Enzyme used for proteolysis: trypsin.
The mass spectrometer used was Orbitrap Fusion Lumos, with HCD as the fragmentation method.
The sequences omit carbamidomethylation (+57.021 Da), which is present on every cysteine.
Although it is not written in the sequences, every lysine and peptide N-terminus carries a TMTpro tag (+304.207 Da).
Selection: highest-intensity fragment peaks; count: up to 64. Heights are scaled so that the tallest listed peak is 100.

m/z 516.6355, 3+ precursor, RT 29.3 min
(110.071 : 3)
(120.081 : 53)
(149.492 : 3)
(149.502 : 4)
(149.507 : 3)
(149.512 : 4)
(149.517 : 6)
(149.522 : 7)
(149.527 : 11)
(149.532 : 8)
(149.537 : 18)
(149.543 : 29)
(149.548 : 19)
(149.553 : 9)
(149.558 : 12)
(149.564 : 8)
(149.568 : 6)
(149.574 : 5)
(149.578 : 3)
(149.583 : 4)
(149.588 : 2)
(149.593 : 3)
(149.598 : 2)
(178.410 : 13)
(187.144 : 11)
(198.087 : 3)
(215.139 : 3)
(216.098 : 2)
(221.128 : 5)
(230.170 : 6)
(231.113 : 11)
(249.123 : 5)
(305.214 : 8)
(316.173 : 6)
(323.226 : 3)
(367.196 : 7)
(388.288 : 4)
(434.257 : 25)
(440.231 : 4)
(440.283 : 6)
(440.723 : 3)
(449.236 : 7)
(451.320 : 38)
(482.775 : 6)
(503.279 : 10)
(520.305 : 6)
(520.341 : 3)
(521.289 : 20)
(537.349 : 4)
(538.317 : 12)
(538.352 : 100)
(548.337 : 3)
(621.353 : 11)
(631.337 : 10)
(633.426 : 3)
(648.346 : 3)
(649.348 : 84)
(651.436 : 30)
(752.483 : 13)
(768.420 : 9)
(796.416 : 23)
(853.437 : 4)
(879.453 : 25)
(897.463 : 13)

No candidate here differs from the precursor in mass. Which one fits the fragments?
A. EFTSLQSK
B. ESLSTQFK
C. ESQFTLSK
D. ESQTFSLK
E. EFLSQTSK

C, peptide ESQFTLSK.

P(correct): 0.99
Peak assignments: y_2 (538.352), b_3 (649.348), imm F (120.081), y_1 (451.320), y_3 (651.436), b_1 (434.257), b_5-H2O (879.453), b_4 (796.416), b_2 (521.289), b_5 (897.463), y_4 (752.483), a_3 (621.353), int. FT-H2O (231.113), int. TL-CO (187.144), b_3-H2O (631.337), b_2-H2O (503.279), a_4 (768.420), tag ion (305.214), int. FTLS (449.236), int. FT-CO (221.128), int. FT (249.123), y_3-H2O (633.426), y_2-H2O (520.341), int. TL (215.139), int. SQ-H2O (198.087), int. SQ (216.098)